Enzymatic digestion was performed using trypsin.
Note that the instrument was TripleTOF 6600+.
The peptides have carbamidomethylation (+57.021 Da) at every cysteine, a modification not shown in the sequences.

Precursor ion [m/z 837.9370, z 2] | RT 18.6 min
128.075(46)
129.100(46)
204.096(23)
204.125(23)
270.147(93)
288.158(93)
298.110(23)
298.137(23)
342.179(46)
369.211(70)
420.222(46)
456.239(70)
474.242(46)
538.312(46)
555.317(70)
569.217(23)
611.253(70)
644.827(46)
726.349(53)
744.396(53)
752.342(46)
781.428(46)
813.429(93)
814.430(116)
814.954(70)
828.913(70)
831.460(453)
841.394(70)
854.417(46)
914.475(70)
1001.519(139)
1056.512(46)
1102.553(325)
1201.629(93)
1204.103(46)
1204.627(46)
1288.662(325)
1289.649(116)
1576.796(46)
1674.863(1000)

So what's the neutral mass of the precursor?
1673.859 Da, i.e. (m/z − 1.00728) × 2.

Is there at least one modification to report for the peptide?
No, none to report.

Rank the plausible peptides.
VSTVSVTSTSFEFRK, confident

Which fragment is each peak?
* 813.43 = y6
* 914.48 = y7 +T
* 1001.52 = y8 +S
* 1102.55 = y9 +T
* 1201.63 = y10 +V
* 1288.66 = y11 +S
* 644.83 = y11^2
* 288.16 = b3 +VST
* 270.15 = b3-H2O
* 369.21 = b4-H2O
* 555.32 = b6-H2O

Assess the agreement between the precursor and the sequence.
The calculated m/z equals 837.9385; accordingly, the error equals -1.8 ppm.

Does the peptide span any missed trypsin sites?
1, namely after R14.